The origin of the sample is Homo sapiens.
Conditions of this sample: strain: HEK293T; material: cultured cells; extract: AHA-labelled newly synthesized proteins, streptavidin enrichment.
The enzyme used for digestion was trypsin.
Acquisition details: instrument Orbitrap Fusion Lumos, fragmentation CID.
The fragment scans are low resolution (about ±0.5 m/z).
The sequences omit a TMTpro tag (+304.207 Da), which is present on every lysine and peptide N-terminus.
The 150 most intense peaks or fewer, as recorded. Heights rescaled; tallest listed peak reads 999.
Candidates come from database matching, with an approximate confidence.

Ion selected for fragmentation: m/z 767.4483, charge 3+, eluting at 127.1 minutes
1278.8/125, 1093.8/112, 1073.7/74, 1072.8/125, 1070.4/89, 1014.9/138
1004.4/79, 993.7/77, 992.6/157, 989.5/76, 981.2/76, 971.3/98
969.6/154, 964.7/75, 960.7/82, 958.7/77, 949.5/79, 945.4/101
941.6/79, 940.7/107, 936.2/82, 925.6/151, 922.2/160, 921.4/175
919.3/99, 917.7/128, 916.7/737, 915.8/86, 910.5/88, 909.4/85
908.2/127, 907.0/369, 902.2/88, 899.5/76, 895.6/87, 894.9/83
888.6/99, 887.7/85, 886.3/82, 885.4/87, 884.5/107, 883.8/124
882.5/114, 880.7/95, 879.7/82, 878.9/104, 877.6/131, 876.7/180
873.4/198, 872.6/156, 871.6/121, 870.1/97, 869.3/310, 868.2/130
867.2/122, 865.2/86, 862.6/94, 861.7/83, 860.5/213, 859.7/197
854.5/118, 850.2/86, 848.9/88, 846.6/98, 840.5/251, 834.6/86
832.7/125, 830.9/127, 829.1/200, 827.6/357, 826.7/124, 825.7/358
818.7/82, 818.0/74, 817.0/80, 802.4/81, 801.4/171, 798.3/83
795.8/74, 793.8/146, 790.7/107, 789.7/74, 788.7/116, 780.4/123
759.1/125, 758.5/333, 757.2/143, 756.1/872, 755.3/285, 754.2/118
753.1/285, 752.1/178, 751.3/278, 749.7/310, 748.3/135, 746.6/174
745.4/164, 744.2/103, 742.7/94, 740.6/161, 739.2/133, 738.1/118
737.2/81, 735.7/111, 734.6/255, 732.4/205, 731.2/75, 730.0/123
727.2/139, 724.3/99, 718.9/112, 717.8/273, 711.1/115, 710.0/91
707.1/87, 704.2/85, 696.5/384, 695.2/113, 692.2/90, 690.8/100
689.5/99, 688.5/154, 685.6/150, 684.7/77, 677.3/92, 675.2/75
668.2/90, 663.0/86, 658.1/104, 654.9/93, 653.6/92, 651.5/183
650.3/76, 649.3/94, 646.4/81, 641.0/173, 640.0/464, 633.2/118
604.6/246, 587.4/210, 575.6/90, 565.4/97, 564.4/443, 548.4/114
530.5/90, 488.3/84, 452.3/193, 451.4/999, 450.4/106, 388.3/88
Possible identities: {"VSFLQITGGALEESLK": "strong, 90%"}
PTMs: only the fixed ones | Elemental formula: C92[13C]14H176N20[15N]4O31 | Monoisotopic mass: 2299.3284 Da | Mass error: -2.3 ppm | Matched intensity: 24% | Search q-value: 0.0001 | Protein: Transmembrane protein 135 (TMEM135, Q86UB9) | Residues: 25-40 | Protein's organism: Homo sapiens | Observed mass: 2299.323 Da | Residues the ladder does not order: S2-I6, T7-A10
Identified fragments:
| m/z | ion |
|---|---|
| 451.4 | y(1) |
| 452.3 | y(1)+i |
| 564.4 | y(2) |
| 565.4 | y(2)+i |
| 604.6 | y(9)(2+) or b(9)(2+) |
| 640.0 | b(10)(2+) |
| 651.5 | y(3) |
| 654.9 | y(10)(2+) |
| 696.5 | b(11)(2+) |
| 780.4 | y(4) |
| 825.7 | b(13)(2+) |
| 869.3 | b(14)(2+) |
| 916.7 | b(15)-18(2+) |
| 925.6 | b(15)(2+) |
| 949.5 | y(15)(2+) |
| 964.7 | a(6) |
| 992.6 | b(6) |
| 993.7 | b(6)+i |
| 1093.8 | y(7) or b(7) |
| 1278.8 | b(10) |